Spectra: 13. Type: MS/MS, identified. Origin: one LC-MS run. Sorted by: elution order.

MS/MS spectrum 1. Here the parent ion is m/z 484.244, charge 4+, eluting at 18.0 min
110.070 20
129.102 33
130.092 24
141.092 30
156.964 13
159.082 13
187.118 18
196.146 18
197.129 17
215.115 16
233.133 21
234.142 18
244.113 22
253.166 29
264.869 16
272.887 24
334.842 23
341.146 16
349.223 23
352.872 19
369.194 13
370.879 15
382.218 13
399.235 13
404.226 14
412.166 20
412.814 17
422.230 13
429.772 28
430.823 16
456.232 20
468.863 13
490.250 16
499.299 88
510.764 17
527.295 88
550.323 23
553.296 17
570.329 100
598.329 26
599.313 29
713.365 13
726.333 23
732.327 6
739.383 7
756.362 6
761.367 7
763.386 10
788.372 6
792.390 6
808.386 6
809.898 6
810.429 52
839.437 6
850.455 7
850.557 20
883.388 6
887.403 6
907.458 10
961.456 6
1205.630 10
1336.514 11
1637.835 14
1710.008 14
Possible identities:
1. LREGAAPAGDADPYKTSSK - 90%
Bond coverage: 7 of 18
Peak identities: 129.102 [y1-H2O], 234.142 [y2], 253.166 [b2-NH3], 341.146 [int(PAGD)], 399.235 [b3], 422.230 [y4], 490.250 [y9-NH3 2+], 499.299 [a5], 527.295 [b5], 550.323 [y5], 598.329 [b6], 810.429 [y7], 907.458 [y8-H2O]

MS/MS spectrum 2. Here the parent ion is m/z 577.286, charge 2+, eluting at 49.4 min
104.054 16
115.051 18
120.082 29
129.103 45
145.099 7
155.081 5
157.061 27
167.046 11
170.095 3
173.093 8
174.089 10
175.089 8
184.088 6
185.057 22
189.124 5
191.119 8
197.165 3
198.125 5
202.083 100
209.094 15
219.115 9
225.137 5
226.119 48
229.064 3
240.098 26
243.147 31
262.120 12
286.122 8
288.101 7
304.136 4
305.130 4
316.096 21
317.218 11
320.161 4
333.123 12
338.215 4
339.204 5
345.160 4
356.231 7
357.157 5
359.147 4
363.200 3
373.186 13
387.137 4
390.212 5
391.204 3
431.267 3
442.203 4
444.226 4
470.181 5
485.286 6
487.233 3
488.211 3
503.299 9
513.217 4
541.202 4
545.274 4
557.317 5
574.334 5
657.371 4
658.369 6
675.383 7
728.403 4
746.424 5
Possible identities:
1. SNMATAFNKLG - 99%
Bond coverage: 5 of 10
Peak identities: 104.054 [immonium M], 120.082 [immonium F], 174.089 [a2], 185.057 [b2-NH3], 189.124 [y2], 202.083 [b2], 286.122 [int(MAT-H2O)], 304.136 [int(MAT)], 305.130 [a3], 316.096 [b3-NH3], 317.218 [y3], 320.161 [int(TAF)], 333.123 [b3], 356.231 [int(NKL)], 387.137 [b4-NH3], 390.212 [int(FNK)], 431.267 [y4], 503.299 [int(FNKL)]

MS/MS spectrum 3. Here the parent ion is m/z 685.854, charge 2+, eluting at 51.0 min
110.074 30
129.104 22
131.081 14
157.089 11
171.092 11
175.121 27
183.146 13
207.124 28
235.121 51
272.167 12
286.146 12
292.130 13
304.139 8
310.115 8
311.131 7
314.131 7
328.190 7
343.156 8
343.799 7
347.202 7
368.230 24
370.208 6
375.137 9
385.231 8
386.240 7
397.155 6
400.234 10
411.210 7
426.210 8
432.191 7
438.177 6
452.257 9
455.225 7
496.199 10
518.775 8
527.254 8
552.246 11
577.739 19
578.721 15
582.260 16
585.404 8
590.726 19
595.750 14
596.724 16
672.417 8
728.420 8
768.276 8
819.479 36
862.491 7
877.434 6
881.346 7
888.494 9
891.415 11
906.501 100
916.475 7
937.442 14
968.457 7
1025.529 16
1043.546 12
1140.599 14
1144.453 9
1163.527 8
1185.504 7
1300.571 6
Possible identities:
1. [+42.0106]-TSPHSFSVTPIR - 99%
Bond coverage: 6 of 11
Peak identities: 110.074 [immonium H], 175.121 [y1], 328.190 [y6-NH3 2+], 368.230 [y3-NH3], 552.246 [b5], 672.417 [y6], 819.479 [y7], 888.494 [y8-H2O], 906.501 [y8], 968.457 [b9-H2O], 1043.546 [y9], 1140.599 [y10]

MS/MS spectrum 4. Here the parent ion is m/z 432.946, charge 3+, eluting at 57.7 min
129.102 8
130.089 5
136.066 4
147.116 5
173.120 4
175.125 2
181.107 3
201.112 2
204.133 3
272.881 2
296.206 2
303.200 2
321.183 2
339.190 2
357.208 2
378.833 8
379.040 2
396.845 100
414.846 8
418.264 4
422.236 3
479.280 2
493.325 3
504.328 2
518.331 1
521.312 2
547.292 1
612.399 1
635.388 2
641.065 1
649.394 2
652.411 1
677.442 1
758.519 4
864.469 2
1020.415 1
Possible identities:
1. QPLTVLKVTGIK - 90%
Bond coverage: 3 of 11
Peak identities: 129.102 [y1-H2O], 418.264 [y4], 422.236 [b4-H2O], 521.312 [b5-H2O], 635.388 [b6-NH3], 652.411 [b6], 758.519 [y7]

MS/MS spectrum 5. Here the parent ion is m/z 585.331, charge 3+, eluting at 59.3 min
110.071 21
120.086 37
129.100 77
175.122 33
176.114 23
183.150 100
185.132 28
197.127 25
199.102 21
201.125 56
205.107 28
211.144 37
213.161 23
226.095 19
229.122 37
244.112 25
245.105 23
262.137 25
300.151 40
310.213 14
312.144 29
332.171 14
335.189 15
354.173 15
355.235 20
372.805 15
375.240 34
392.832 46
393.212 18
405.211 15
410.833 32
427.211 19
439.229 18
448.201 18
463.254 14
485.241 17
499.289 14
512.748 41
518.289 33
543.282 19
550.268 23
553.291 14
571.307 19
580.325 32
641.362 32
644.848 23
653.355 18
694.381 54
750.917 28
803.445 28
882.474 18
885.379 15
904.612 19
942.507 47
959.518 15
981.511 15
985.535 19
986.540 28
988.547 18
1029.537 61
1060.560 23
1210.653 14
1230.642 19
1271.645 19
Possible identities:
1. GVPIVEISPTRTELSR - 90%
Bond coverage: 6 of 15
Peak identities: 129.100 [a2], 310.213 [int(VPI)], 375.240 [y3], 580.325 [y10 2+], 644.848 [y11 2+], 694.381 [y12 2+], 750.917 [y13 2+], 942.507 [y8-NH3], 959.518 [y8], 1029.537 [y9-NH3], 1271.645 [y11-NH3]

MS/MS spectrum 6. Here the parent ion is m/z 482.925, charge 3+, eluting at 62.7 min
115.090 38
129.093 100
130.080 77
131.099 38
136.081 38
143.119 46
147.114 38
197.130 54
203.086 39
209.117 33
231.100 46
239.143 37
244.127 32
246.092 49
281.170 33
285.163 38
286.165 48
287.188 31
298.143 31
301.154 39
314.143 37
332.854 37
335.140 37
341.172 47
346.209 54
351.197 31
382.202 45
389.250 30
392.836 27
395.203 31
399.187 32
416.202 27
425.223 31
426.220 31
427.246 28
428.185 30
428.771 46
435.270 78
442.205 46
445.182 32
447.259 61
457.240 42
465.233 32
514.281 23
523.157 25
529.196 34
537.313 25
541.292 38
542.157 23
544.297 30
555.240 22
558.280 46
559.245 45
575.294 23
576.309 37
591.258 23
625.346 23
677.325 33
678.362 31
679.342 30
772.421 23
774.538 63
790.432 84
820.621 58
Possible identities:
1. AAGLNMVLTETGAAK - 90%
Bond coverage: 6 of 14
Peak identities: 115.090 [a2], 147.114 [y1], 346.209 [y4], 447.259 [y5], 558.280 [b6], 576.309 [y6], 772.421 [y8-H2O], 790.432 [y8]

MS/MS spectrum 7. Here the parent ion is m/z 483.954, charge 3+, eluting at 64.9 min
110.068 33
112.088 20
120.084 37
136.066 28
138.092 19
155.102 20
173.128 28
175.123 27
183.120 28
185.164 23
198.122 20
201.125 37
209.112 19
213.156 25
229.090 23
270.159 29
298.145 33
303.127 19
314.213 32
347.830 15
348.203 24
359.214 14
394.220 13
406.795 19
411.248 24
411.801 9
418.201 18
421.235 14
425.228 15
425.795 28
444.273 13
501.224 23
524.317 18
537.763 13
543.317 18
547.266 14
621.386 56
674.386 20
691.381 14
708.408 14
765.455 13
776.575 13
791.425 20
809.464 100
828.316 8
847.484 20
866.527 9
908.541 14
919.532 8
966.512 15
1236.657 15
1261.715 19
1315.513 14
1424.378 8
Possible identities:
1. IDSILVTSPIHVR - 90%
Bond coverage: 6 of 12
Peak identities: 112.088 [immonium R-NH3], 175.123 [y1], 201.125 [a2], 298.145 [b3-H2O], 348.203 [int(PIH)], 394.220 [y3-NH3], 411.248 [y3], 524.317 [b5-H2O], 621.386 [y5], 691.381 [y6-NH3], 708.408 [y6], 809.464 [y7], 908.541 [y8]

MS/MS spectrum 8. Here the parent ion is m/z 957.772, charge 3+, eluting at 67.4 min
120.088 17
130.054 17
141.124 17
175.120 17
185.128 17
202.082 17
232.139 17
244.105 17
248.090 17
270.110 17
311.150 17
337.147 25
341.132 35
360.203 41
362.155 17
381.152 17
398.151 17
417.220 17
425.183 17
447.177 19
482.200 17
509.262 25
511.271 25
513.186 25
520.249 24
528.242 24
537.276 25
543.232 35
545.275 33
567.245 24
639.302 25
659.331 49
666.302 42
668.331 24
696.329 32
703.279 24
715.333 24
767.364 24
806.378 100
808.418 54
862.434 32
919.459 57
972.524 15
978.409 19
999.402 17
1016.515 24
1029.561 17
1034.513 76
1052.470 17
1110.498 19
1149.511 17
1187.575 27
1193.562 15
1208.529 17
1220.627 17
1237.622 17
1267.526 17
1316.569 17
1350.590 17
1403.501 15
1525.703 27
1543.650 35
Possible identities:
1. IATNHETIGDGPADENAMDLFNNAQGR - 90%
Bond coverage: 12 of 26
Peak identities: 175.120 [y1], 185.128 [b2], 232.139 [y2], 270.110 [int(DGP)], 360.203 [y3], 381.152 [int(NHE)], 482.200 [int(TNHE)], 520.249 [b5-NH3], 528.242 [y5-NH3], 537.276 [b5], 545.275 [y5], 639.302 [b13 2+], 659.331 [y6], 767.364 [b7], 806.378 [y7], 862.434 [b8-H2O], 919.459 [y8], 1034.513 [y9]

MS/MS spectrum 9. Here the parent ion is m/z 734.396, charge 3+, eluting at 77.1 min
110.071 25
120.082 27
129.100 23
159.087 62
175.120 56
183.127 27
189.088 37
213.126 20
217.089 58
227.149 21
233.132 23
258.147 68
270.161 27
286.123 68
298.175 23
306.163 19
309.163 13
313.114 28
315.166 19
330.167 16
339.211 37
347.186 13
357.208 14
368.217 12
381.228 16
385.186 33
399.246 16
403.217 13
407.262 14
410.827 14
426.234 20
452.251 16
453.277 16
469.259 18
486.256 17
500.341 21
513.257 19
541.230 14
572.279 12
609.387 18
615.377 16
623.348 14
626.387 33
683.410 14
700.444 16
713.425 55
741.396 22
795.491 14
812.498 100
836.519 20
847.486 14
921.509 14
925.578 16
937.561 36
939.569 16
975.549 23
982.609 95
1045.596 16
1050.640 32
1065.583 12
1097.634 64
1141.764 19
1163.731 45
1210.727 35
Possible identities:
1. SESVNFGGPYLLTHQALLVR - 90%
Bond coverage: 5 of 19
Peak identities: 110.071 [immonium H], 120.082 [immonium F], 175.120 [y1], 189.088 [a2], 836.519 [y7], 937.561 [y8], 1050.640 [y9], 1163.731 [y10]

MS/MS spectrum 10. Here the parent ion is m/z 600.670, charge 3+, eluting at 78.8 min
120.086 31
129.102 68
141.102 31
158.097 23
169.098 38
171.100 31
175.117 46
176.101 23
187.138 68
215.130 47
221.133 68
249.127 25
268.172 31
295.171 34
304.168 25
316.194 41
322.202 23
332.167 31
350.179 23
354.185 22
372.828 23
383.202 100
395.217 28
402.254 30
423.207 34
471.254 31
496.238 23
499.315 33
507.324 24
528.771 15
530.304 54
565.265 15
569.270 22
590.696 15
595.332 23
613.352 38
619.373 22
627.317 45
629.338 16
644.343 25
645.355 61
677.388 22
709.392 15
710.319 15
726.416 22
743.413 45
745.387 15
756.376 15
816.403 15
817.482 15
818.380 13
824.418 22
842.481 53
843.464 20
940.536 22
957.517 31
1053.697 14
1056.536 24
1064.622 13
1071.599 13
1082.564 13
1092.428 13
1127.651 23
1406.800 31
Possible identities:
1. TFTILPAVDVVNGQAVR - 90%
Bond coverage: 7 of 16
Peak identities: 175.117 [y1], 221.133 [a2], 249.127 [b2], 332.167 [b3-H2O], 530.304 [y5], 627.317 [y6-NH3], 644.343 [y6], 726.416 [b7-H2O], 743.413 [y7], 842.481 [y8], 957.517 [y9]

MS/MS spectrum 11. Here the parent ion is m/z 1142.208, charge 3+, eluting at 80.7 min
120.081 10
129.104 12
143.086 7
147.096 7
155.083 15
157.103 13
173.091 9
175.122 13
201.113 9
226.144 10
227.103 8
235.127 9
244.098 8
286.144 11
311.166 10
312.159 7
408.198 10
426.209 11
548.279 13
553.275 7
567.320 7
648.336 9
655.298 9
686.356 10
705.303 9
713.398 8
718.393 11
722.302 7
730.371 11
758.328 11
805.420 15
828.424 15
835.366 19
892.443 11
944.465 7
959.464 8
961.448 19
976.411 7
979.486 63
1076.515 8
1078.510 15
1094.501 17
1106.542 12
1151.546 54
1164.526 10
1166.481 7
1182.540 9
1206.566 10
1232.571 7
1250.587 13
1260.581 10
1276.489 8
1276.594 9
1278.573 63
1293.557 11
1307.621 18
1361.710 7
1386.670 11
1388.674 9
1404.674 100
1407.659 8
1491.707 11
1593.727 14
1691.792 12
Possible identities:
1. ISQDIRDMFGDQIAELGMPGVGDSSSAVASSGAR - 90%
Bond coverage: 16 of 33
Peak identities: 120.081 [immonium F], 155.083 [int(PG)], 175.122 [y1], 311.166 [b3-H2O], 312.159 [b3-NH3], 548.279 [y6], 713.398 [b6], 718.393 [y8], 805.420 [y9], 828.424 [b7], 892.443 [y10], 944.465 [y21-H2O 2+], 959.464 [b8], 979.486 [y11], 1076.515 [y12-H2O], 1094.501 [y12], 1106.542 [b9], 1151.546 [y13], 1232.571 [y14-H2O], 1250.587 [y14], 1260.581 [b11-H2O], 1278.573 [b11], 1307.621 [y15], 1386.670 [y16-H2O], 1404.674 [y16]

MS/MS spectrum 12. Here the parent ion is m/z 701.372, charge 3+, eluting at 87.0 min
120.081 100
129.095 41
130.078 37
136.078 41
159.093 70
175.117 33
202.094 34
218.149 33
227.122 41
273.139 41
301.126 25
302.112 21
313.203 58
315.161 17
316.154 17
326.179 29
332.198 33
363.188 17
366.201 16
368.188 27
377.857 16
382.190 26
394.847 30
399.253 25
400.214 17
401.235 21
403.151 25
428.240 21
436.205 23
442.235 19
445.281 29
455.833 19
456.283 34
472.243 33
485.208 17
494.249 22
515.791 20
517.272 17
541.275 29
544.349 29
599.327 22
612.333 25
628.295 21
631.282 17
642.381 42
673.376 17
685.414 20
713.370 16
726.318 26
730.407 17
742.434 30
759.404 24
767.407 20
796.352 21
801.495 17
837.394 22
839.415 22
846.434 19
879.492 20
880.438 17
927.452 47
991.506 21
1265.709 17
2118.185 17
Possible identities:
1. SNNPSKDLAFALNWVINAK - 90%
Bond coverage: 6 of 18
Peak identities: 120.081 [immonium F], 159.093 [immonium W], 218.149 [y2], 315.161 [y3-NH3], 332.198 [y3], 445.281 [y4], 544.349 [y5], 612.333 [int(PSKDLA)], 628.295 [b6], 726.318 [b7-NH3], 927.452 [b9]

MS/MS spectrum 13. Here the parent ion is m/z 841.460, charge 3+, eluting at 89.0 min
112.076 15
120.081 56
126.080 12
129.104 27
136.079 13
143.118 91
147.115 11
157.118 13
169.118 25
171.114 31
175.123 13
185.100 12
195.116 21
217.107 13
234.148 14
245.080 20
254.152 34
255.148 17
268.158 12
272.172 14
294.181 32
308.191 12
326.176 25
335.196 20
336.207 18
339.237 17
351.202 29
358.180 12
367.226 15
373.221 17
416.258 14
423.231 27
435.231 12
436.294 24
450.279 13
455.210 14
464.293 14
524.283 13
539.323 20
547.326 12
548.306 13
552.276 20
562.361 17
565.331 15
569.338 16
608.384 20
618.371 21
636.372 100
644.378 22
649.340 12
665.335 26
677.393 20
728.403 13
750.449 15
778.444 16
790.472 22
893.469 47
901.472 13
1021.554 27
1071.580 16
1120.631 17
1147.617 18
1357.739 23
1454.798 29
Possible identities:
1. AVFDPPVGITAPPIDELLDKVTSK - 90%
Bond coverage: 9 of 23
Peak identities: 120.081 [immonium F], 129.104 [y1-H2O], 143.118 [a2], 147.115 [y1], 171.114 [b2], 234.148 [y2], 254.152 [int(PVG)], 326.176 [int(PID)], 335.196 [y3], 416.258 [y4-H2O], 423.231 [int(PPID)], 464.293 [int(PPVGI)], 539.323 [int(PVGITA)], 562.361 [y5], 677.393 [y6], 790.472 [y7], 1147.617 [y10], 1357.739 [b14-H2O], 1454.798 [y13]

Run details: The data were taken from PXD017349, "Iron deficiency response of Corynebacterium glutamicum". This one is from Corynebacterium glutamicum ATCC 13032. Experimental condition: strain: ATCC 13032; genotype: wild type; material: cells; medium: glucose minimal medium; time: late exponential phase; treatment: regular iron; dose: 36 µM iron. The proteins had been digested by trypsin. Spectra from TripleTOF 6600.